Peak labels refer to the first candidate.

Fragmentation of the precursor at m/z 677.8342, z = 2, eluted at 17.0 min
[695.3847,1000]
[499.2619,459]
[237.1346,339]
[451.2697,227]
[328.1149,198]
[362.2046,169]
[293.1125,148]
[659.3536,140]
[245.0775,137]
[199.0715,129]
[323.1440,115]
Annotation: 237.1346 int. VH, 245.0775 b2, 328.1149 b3-H2O, 362.2046 y3, 499.2619 y4, 695.3847 y6
Shortlist:
* EDTSNIPVHTNK | probable
Calculated mass: 1353.6525 Da | Matched intensity: 75% | Bond coverage: 4 of 11 | Observed mass: 1353.654 Da

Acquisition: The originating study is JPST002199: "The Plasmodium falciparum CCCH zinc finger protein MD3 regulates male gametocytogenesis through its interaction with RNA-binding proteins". Sample conditions: organism: Plasmodium falciparum. Enzyme: trypsin. Spectra were acquired by HCD fragmentation.